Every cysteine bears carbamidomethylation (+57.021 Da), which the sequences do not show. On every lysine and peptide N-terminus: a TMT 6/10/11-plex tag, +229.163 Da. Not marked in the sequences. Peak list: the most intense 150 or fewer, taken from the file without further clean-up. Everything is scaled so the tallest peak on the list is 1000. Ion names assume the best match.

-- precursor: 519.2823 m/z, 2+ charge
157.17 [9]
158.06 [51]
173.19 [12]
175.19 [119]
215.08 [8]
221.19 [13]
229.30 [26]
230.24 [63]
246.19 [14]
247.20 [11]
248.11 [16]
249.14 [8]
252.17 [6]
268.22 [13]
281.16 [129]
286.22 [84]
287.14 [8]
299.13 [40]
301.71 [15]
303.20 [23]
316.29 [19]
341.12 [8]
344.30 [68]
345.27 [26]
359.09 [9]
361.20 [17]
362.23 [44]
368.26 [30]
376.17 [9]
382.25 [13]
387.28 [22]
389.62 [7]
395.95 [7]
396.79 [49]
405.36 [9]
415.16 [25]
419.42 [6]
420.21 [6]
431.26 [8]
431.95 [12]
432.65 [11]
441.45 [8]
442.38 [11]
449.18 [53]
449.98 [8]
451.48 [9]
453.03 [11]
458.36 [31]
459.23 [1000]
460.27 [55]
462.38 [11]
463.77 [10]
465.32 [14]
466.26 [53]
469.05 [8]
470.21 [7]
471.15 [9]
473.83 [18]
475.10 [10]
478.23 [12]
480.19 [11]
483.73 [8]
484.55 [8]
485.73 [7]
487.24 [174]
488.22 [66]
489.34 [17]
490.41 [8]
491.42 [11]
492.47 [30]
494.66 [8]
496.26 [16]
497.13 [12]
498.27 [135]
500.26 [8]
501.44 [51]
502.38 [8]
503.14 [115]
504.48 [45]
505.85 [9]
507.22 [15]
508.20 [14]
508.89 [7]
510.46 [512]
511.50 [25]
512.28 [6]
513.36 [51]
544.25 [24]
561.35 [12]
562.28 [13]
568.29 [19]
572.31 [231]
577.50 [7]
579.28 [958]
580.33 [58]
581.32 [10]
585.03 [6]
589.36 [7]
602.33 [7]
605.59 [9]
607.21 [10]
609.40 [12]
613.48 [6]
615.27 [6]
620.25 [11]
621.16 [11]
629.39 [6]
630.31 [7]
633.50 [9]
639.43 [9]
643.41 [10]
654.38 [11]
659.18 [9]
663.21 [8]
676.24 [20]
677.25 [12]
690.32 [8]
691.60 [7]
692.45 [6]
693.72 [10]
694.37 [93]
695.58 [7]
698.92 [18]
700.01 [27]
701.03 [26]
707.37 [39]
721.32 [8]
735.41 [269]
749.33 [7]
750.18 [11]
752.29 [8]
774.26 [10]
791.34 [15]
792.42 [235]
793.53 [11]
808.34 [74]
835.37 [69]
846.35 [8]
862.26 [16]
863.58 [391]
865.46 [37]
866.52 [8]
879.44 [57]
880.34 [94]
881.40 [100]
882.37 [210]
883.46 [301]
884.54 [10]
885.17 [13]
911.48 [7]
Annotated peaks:
175.19: y1 +R
303.20: y3 +GA
466.26: y4 +Y
579.28: y5 +L
694.37: y6 +D
344.30: b1 +N
459.23: b2 +D
572.31: b3 +L
735.41: b4 +Y
792.42: b5 +G
863.58: b6 +A
158.06: y1-NH3
286.22: y3-NH3
449.18: y4-NH3
544.25: a3
707.37: a4
510.46: p-H2O 2+
460.27: b2 iso1
580.33: y5 iso1
793.53: b5 iso1
First choice: NDLYGAR, very high
PTMs: only the fixed ones; Calculated mass: 1036.5504 Da; Precursor mass error: -0.4 ppm; Matched intensity: 58%; Backbone bonds with an ion: 6 of 6; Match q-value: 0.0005; From protein: Bud site selection protein 20 (PAPYR_6102, A0ABQ8UG92); Residues whose order the peaks leave open: none

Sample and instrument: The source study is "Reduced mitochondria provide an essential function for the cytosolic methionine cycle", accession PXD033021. Sample from Paratrimastix pyriformis. Protease used: trypsin. The spectra come from Orbitrap Fusion, and fragmentation was by CID. Fragment masses are of low resolution, good to about 0.5 m/z.